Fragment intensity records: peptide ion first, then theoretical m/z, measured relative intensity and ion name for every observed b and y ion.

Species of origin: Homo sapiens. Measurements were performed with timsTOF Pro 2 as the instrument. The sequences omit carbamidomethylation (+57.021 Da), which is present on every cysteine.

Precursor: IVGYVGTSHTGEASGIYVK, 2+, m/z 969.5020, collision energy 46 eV
mz[409.245]=0.75 y3
mz[532.313]=1.00 b5
mz[589.334]=0.65 b6
mz[923.483]=0.58 y9
mz[1024.531]=0.93 y10
mz[1161.590]=0.50 y11
mz[1248.622]=0.09 y12
mz[1529.759]=0.09 b16

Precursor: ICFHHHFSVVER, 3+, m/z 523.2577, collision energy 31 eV
mz[274.122]=0.28 b2
mz[348.158]=0.29 b5++
mz[403.230]=0.10 y3
mz[437.233]=0.30 y7++
mz[490.221]=0.20 b7++
mz[502.298]=0.19 y4
mz[505.762]=0.31 y8++
mz[558.249]=0.16 b4
mz[574.291]=0.20 y9++
mz[589.330]=1.00 y5
mz[632.806]=0.18 b10++
mz[647.826]=0.43 y10++
mz[695.308]=0.17 b5
mz[697.327]=0.16 b11++
mz[727.841]=0.31 y11++
mz[736.399]=0.61 y6
mz[832.367]=0.21 b6
mz[873.458]=0.15 y7
mz[1010.517]=0.27 y8

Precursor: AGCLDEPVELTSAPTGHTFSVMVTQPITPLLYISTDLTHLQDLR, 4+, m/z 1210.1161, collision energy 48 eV
mz[289.096]=0.43 b3
mz[402.181]=0.45 b4
mz[517.208]=0.43 b5
mz[644.373]=0.43 y5
mz[646.250]=0.50 b6
mz[706.381]=0.33 y12++
mz[743.303]=0.45 b7
mz[781.432]=0.61 y6
mz[842.371]=0.39 b8
mz[971.414]=0.36 b9
mz[992.459]=0.69 b19++
mz[995.563]=0.17 y8
mz[1035.975]=0.76 b20++
mz[1084.498]=0.21 b10
mz[1085.510]=0.49 b21++
mz[1105.115]=1.00 y19++
mz[1169.144]=0.76 y20++
mz[1185.546]=0.85 b11
mz[1211.638]=0.38 y10
mz[1219.668]=0.72 y21++
mz[1315.117]=0.67 b25++
mz[1411.754]=0.17 y12
mz[1420.186]=0.61 b27++
mz[1501.307]=0.07 y26++

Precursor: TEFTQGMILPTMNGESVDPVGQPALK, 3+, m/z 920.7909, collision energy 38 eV
mz[378.166]=0.36 b3
mz[405.248]=0.60 y8++
mz[428.287]=1.00 y4
mz[462.761]=0.41 y9++
mz[556.345]=0.26 y5
mz[607.272]=0.40 b5
mz[613.367]=0.35 y6
mz[664.294]=0.36 b6
mz[712.435]=0.36 y7
mz[771.385]=0.32 y15++
mz[795.334]=0.39 b7
mz[809.488]=0.75 y8
mz[870.435]=0.83 y17++
mz[908.418]=0.52 b8
mz[924.515]=0.52 y9
mz[926.977]=0.31 y18++
mz[983.519]=0.62 y19++
mz[1021.502]=0.43 b9
mz[1023.583]=0.30 y10
mz[1077.550]=0.30 y21++
mz[1110.615]=0.42 y11
mz[1118.555]=0.35 b10
mz[1192.103]=0.11 y23++
mz[1296.679]=0.30 y13
mz[1350.643]=0.17 b12

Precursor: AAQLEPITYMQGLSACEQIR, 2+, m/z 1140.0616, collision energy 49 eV
mz[513.267]=0.67 b5
mz[610.320]=0.81 b6
mz[723.404]=0.42 b7
mz[776.372]=1.00 y6
mz[863.404]=0.52 y7
mz[1033.510]=0.53 y9
mz[1246.614]=0.78 b11
mz[1669.804]=0.08 y14

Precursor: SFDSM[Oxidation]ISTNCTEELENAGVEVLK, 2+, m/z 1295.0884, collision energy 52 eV
mz[584.202]=1.00 b5
mz[644.398]=0.83 y6
mz[829.478]=0.91 y8
mz[958.520]=0.58 y9
mz[999.409]=0.94 b9
mz[1430.737]=0.12 y13

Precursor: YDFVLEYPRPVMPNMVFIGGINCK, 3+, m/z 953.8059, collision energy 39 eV
mz[279.098]=0.52 b2
mz[421.186]=0.35 y3
mz[426.166]=0.57 b3
mz[525.234]=0.68 b4
mz[591.292]=0.37 y5
mz[638.318]=0.38 b5
mz[648.313]=0.71 y6
mz[675.339]=1.00 y12++
mz[740.859]=0.40 y13++
mz[761.397]=0.65 y7
mz[767.361]=0.46 b6
mz[861.421]=0.49 b14++
mz[908.466]=0.67 y8
mz[916.970]=0.43 y16++
mz[926.942]=0.65 b15++
mz[930.424]=0.38 b7
mz[965.497]=0.43 y17++
mz[976.476]=0.35 b16++
mz[1007.534]=0.22 y9
mz[1047.028]=0.65 y18++
mz[1050.010]=0.29 b17++
mz[1111.550]=0.86 y19++
mz[1135.063]=0.05 b19++
mz[1138.575]=0.29 y10
mz[1168.092]=0.84 y20++
mz[1217.626]=0.29 y21++
mz[1220.116]=0.48 b21++
mz[1252.618]=0.15 y11
mz[1348.673]=0.33 y23++
mz[1349.670]=0.25 y12

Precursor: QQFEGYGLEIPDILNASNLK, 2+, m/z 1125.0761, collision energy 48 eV
mz[461.272]=0.41 y4
mz[532.309]=0.65 y5
mz[533.235]=0.58 b4
mz[590.257]=0.76 b5
mz[646.352]=0.81 y6
mz[753.320]=0.57 b6
mz[759.436]=0.83 y7
mz[810.342]=0.74 b7
mz[872.520]=0.54 y8
mz[923.426]=0.11 b8
mz[1052.468]=0.70 b9
mz[1084.600]=0.92 y10
mz[1165.552]=0.59 b10
mz[1197.684]=1.00 y11
mz[1326.726]=0.24 y12
mz[1496.832]=0.33 y14

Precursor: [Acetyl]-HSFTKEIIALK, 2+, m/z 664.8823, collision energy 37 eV
mz[331.234]=0.32 y3
mz[444.318]=0.32 y4
mz[643.320]=0.45 b5
mz[772.362]=0.67 b6
mz[885.446]=0.97 b7
mz[998.531]=1.00 b8
mz[1069.568]=0.55 b9
mz[1182.652]=0.43 b10

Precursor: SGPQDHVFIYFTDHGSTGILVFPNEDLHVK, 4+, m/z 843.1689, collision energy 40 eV
mz[383.240]=0.32 y3
mz[476.248]=1.00 y8++
mz[496.324]=0.39 y4
mz[549.783]=0.43 y9++
mz[611.351]=0.23 y5
mz[721.326]=0.25 b7
mz[740.394]=0.28 y6
mz[822.876]=0.66 b14++
mz[834.951]=0.58 y15++
mz[854.437]=0.27 y7
mz[951.489]=0.82 y8
mz[973.937]=0.53 b18++
mz[981.479]=0.05 b9
mz[1030.479]=0.45 b19++
mz[1087.021]=0.36 b20++
mz[1098.558]=0.36 y9
mz[1136.555]=0.33 b21++
mz[1144.542]=0.26 b10
mz[1197.626]=0.27 y10
mz[1210.089]=0.35 b22++
mz[1392.658]=0.31 b12

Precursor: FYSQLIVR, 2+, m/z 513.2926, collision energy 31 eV
mz[274.187]=0.52 y2
mz[311.139]=0.23 b2
mz[387.271]=0.31 y3
mz[500.355]=0.48 y4
mz[628.414]=0.30 y5
mz[715.446]=1.00 y6
mz[878.509]=0.50 y7

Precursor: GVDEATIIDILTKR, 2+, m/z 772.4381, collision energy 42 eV
mz[272.124]=0.44 b3
mz[401.167]=0.34 b4
mz[404.262]=0.33 y3
mz[472.204]=0.37 b5
mz[517.346]=0.29 y4
mz[573.251]=0.52 b6
mz[630.430]=0.19 y5
mz[686.336]=0.35 b7
mz[745.457]=0.40 y6
mz[799.420]=0.19 b8
mz[858.541]=1.00 y7
mz[914.447]=0.31 b9
mz[971.625]=0.67 y8
mz[1072.672]=0.68 y9
mz[1143.710]=0.08 y10
mz[1272.752]=0.23 y11
mz[1387.779]=0.20 y12

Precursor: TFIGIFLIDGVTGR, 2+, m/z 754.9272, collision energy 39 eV
mz[249.123]=0.14 b2
mz[333.188]=0.41 y3
mz[362.207]=0.37 b3
mz[419.229]=0.50 b4
mz[432.257]=0.45 y4
mz[489.278]=0.74 y5
mz[532.313]=0.20 b5
mz[604.305]=0.75 y6
mz[679.381]=0.16 b6
mz[717.389]=1.00 y7
mz[792.465]=0.26 b7
mz[830.473]=0.67 y8
mz[905.549]=0.07 b8
mz[977.541]=0.69 y9
mz[1090.625]=0.18 y10
mz[1147.647]=0.96 y11
mz[1260.731]=0.10 y12